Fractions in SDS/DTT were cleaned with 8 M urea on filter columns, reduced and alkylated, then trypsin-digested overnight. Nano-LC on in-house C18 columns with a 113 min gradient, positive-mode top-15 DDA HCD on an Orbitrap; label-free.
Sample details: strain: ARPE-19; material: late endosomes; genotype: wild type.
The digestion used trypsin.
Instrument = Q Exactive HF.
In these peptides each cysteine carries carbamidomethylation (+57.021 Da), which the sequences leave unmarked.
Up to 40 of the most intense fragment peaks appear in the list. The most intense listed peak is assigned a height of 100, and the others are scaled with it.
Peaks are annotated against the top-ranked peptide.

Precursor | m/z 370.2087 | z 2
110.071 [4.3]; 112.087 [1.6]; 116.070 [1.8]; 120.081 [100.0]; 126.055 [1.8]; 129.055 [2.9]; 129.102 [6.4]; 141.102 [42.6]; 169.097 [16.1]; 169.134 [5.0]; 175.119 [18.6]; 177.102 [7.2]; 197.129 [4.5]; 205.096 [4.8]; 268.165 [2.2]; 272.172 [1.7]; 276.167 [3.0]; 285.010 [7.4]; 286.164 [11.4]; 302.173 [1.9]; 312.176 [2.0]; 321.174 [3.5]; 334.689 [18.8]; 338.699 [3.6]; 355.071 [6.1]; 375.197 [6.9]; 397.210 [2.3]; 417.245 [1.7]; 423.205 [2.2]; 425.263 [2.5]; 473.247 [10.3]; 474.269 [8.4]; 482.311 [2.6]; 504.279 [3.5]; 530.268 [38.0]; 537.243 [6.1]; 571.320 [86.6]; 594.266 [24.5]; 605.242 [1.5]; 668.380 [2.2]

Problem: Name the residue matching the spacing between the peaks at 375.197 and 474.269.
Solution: The residue mass of valine (V) is 99.068, which matches the gap of 99.072.

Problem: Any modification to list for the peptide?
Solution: No.

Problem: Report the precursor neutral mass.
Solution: From (m/z − 1.00728) × 2 we get 738.403 Da.

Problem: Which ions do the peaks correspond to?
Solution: 571.320 -> y5, 141.102 -> a2, 334.689 -> y6^2, 175.119 -> y1, 169.097 -> b2, 286.164 -> y5^2, 474.269 -> y4, 375.197 -> y3, 169.134 -> internal PV-CO, 197.129 -> internal PV, 397.210 -> internal PVAE, 668.380 -> y6, 268.165 -> internal PVA, 112.087 -> imm. R-NH3

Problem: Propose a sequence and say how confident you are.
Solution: APPVAER
Confidence in the match: 95%

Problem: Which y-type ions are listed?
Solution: y1, y3, y4, y5 and y6.

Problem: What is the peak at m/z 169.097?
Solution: m/z 169.097 = b2; the first 2 residues (AP), charge 1+.

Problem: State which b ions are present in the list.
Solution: b2.